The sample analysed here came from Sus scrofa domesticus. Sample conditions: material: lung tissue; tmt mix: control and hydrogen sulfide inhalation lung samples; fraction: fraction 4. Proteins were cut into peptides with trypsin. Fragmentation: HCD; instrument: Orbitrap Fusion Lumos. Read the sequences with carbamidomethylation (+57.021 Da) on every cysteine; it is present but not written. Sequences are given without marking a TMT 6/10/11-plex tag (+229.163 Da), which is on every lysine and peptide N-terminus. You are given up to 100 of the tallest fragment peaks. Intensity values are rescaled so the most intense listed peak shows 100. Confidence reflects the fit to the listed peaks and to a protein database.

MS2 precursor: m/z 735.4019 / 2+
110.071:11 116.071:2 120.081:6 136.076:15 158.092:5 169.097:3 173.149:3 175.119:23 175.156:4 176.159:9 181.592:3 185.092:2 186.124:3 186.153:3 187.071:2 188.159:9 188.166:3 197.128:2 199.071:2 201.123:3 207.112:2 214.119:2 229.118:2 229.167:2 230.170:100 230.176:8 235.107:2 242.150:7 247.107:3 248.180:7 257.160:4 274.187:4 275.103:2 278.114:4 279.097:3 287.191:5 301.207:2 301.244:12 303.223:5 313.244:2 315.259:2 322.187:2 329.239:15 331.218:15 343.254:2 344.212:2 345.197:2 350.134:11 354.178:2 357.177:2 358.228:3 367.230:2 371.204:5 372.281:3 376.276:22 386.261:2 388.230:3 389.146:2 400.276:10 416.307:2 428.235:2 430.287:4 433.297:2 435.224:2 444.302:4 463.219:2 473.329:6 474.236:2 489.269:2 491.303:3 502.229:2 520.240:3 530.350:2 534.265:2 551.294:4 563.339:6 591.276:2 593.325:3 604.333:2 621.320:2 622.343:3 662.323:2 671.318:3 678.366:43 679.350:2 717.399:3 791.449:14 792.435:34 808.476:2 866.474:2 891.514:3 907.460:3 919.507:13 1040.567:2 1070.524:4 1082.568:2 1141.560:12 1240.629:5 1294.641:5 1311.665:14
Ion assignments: {"136.08": "Y immonium", "158.09": "y1-NH3", "175.12": "y1", "230.17": "cleaved tag", "257.16": "y2-NH3", "274.19": "y2", "301.24": "a1", "329.24": "b1", "350.13": "internal-AYD", "357.18": "internal-DLQ", "371.20": "y3-NH3", "372.28": "a2", "388.23": "y3", "400.28": "b2", "463.22": "internal-AYDL", "520.24": "internal-YDLQ", "534.27": "y4-NH3", "551.29": "y4", "563.34": "b3", "662.32": "y5-NH3", "678.37": "b4", "679.35": "y5", "791.45": "b5", "792.44": "y6", "891.51": "a6", "907.46": "y7", "919.51": "b6", "1070.52": "y8", "1082.57": "b7", "1141.56": "y9"}
Match: VAYDLQYNVR
Est. probability: 99%
Close rivals: none close
Monoisotopic mass: 1468.7877 Da
Error: +1.0 ppm
Matched intensity: 58%
Backbone bonds with an ion: 9 of 9
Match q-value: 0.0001
Neutral mass: 1468.789 Da